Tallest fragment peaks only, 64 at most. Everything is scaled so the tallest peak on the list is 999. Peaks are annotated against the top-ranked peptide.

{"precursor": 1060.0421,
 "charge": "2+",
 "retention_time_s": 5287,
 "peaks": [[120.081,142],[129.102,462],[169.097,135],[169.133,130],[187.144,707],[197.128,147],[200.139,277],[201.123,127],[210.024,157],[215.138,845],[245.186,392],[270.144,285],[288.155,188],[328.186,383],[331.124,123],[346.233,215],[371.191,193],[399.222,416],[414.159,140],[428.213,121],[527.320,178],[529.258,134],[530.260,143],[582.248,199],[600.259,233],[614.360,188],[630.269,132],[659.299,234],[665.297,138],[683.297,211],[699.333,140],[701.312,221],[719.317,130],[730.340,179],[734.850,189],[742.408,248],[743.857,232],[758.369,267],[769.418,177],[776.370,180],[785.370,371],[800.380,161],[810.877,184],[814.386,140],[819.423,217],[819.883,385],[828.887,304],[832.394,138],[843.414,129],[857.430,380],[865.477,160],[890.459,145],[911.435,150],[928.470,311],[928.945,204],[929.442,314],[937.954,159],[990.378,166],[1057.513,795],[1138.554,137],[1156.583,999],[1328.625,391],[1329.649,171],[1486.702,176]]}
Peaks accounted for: 245.186 [y2 +LL] | 346.233 [y3 +T] | 328.186 [b3 +VDI] | 399.222 [b4 +A] | 527.320 [b5 +K] | 614.360 [b6 +S] | 742.408 [b7 +Q] | 857.430 [b8 +D] | 928.470 [b9 +A] | 1057.513 [b10 +E] | 529.258 [b10(2+)] | 1156.583 [b11 +V] | 1328.625 [b13 +GD] | 1486.702 [b15 +GT] | 743.857 [b15(2+)] | 937.954 [b19(2+)] | 911.435 [b9-NH3] | 1138.554 [b11-H2O] | 734.850 [b15-H2O(2+)] | 785.370 [b16-H2O(2+)] | 828.887 [b17-H2O(2+)] | 928.945 [b19-H2O(2+)] | 929.442 [b19-NH3(2+)] | 187.144 [internal-TL-CO] | 197.128 [internal-TL-H2O] | 200.139 [internal-AK] | 201.123 [internal-VT] | 215.138 [internal-TL] | 270.144 [internal-TSV-H2O] | 288.155 [internal-TSV] | 331.124 [internal-SQD]
Candidate: VDIAKSQDAEVGDGTTSVTLL (0.99)
Mods: none; Calculated monoisotopic mass: 2118.0692 Da; Share of listed intensity explained: 62%; Bond coverage: 13 of 20; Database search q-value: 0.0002; From protein: T-complex protein 1 subunit eta (CCT7, Q99832); Measured neutral mass: 2118.070 Da

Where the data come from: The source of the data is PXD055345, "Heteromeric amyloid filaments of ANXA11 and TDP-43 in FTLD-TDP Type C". Sample organism: Homo sapiens. Sample details: material: prefrontal cortex, sarkosyl-insoluble filament extract; clinical group: FTLD-TDP type C; extract: sarkosyl-insoluble, chymotrypsin digest; fraction: 2. Protease: chymotrypsin. How were the spectra acquired? On Q Exactive Plus, using HCD.